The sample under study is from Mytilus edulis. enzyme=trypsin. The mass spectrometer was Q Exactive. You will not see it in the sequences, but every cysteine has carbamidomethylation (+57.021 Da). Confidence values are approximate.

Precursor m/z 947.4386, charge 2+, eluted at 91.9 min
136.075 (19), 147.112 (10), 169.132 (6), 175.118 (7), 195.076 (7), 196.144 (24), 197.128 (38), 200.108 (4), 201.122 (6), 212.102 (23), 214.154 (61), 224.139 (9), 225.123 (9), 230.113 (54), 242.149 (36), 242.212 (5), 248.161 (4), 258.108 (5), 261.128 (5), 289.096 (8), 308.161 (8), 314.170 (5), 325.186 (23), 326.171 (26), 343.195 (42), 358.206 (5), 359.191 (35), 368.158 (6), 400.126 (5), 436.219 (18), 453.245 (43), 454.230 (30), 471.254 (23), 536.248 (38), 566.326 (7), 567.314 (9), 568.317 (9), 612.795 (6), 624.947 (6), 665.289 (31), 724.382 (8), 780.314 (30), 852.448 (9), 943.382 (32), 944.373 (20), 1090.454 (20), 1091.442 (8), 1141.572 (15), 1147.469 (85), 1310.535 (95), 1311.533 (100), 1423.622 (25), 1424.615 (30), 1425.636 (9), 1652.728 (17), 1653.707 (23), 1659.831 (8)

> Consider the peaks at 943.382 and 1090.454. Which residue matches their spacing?
A gap of 147.072 fits phenylalanine (F), residue mass 147.068.

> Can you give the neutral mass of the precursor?
Using (m/z − 1.00728) × 2, the mass is 1892.863 Da.

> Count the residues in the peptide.
It has 15 residues.

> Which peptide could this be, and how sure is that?
QITQIYGFYDECQTK
Probability correct: 0.99
Other candidates: -

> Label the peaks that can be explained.
y1+ +K = 147.112; y2+ +T = 248.161; y4+ +CQ = 536.248; y5+ +E = 665.289; y6+ +D = 780.314; y7+ +Y = 943.382; y8+ +F = 1090.454; y9+ +G = 1147.469; y10+ +Y = 1310.535; y11+ +I = 1423.622; y13+ +TQ = 1652.728; b2+ +QI = 242.149; b3+ +T = 343.195; b4+ +Q = 471.254; y3-H2O+ = 358.206; y3-NH3+ = 359.191; b2-H2O+ = 224.139; b2-NH3+ = 225.123; b3-H2O+ = 325.186; b3-NH3+ = 326.171; b4-H2O+ = 453.245; b4-NH3+ = 454.230; b5-H2O+ = 566.326; b5-NH3+ = 567.314; a2+ = 214.154; TQ-H2O internal = 212.102; TQ internal = 230.113; CQ internal = 289.096; YGF internal = 368.158; immonium Y = 136.075; y10+ 13C = 1311.533; y11+ 13C = 1424.615

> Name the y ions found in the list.
y1, y2, y4, y5, y6, y7, y8, y9, y10, y11 and y13.

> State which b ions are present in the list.
b2, b3 and b4.

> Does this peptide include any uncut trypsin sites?
None were missed.